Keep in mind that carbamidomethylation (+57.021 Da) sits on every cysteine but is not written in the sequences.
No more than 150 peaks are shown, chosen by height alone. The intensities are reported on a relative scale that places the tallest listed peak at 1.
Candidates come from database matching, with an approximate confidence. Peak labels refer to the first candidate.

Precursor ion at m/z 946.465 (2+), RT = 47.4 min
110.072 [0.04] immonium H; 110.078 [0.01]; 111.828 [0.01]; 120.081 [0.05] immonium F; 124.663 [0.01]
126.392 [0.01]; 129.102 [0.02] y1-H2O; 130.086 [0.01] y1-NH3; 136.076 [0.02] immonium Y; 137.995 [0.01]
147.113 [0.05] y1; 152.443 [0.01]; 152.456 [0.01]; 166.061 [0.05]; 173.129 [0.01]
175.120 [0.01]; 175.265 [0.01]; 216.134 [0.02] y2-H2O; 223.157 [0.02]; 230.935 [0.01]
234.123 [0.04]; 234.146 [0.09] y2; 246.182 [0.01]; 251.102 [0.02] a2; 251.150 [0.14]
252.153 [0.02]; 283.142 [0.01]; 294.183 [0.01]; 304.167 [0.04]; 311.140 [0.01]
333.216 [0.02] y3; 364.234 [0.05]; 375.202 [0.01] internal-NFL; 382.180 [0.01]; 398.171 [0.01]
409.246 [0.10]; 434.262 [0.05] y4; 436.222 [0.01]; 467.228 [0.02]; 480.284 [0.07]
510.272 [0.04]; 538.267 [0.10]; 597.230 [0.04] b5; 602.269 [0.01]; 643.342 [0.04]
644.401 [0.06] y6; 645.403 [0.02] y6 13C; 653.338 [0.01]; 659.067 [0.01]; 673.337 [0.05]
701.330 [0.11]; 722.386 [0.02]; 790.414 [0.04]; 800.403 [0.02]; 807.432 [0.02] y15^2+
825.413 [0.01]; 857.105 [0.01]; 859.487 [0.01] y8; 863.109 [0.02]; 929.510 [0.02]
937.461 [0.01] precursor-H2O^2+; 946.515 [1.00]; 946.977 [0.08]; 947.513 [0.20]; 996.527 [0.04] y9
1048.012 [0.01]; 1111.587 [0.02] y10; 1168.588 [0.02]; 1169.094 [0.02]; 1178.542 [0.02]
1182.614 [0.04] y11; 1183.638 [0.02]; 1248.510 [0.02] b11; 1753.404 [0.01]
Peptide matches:
1) DYGNFLAN[Deamidated]HTNPLTVSK, 95%
Modified residues: deamidation on N8; Chemical formula: C84H126N22O28; Theoretical neutral mass: 1890.9112 Da; Share of listed intensity explained: 20%; Protein match: V-type proton ATPase subunit d 2 (ATP6V0D2, Q8N8Y2); Residues: 53-69; Organism: Homo sapiens; Precursor neutral mass: 1890.915 Da; Order not fixed by the main ion series: D1-Y2, G3-F5, T10-N11, P12-L13

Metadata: Taxonomy: Homo sapiens. MS2 fragmentation method: HCD.